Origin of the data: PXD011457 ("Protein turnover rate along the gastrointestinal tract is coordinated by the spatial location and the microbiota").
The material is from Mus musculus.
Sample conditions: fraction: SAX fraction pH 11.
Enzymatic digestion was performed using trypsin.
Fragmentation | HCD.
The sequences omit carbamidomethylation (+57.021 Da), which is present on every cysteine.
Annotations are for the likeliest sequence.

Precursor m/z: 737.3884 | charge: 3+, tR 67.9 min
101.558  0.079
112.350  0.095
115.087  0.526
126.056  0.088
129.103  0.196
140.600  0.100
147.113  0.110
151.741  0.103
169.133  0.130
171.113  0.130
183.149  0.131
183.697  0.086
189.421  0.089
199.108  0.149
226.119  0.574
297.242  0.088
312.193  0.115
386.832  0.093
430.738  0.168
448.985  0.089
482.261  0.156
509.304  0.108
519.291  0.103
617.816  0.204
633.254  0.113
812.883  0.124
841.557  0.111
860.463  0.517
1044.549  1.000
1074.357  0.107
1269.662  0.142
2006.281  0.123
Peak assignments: y1 +K 147.113; y4 +ERS 519.291; y7 +PMI 860.463; y7++ 430.738; y9 +PS 1044.549; y11 +PQ 1269.662; b2 +TP 199.108; b3 +I 312.193; y1-H2O 129.103; b5-H2O 482.261; a2 171.113; internal PQ 226.119
Likeliest peptide: TPISTPVSGTPQPSPMIERSK (fairly high)
Modified residues: none
Precursor mass error: +1.0 ppm
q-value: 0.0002
Source protein: BAR/IMD domain-containing adapter protein 2-like 1 (Baiap2l1, Q9DBJ3)
Residues: 248-268
Neutral mass: 2209.143 Da
Order taken from the database: T1-P2, S4-T10, P11-Q12, P13-S14, P15-I17, E18-S20